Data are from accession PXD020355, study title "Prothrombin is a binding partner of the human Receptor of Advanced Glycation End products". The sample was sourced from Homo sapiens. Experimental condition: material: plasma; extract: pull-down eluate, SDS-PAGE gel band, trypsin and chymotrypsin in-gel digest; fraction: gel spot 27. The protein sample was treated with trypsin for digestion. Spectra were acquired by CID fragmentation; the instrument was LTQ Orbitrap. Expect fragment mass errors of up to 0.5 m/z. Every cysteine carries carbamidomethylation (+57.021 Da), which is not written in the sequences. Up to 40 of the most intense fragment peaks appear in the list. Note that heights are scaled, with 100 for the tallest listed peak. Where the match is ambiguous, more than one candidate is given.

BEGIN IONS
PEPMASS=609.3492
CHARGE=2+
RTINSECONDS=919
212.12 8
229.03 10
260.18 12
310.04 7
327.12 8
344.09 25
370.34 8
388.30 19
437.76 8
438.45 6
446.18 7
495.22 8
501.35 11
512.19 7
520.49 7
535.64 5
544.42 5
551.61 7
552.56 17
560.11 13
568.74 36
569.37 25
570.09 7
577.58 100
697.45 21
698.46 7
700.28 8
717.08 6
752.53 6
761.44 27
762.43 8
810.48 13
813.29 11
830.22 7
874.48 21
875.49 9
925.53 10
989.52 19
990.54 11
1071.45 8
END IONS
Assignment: NNDIM[+15.9949]LIKLK
Conf.: very strong, 99%
Other possibilities: n/a
Error: -0.9 ppm
Matched intensity: 46%
Source protein: Serine protease 1 (PRSS1, P00760)
Protein positions: 105-114
Species: Bos taurus
Peptide ends: one end was not made by the enzyme
Stretches of unproven order: M5-L6
Peak assignments: b2-NH3 212.12, b2 229.03, y2 260.18, b3-NH3 327.12, b3 344.09, y3 388.30, y7++ 437.76, y8++ 495.22, y4 501.35, y9++ 552.56, b6-NH3 700.28, y6 761.44, y6 M+1 762.43, b7-NH3 813.29, b7 830.22, y7 874.48, y7 M+1 875.49, y8 989.52, y8 M+1 990.54, b9 1071.45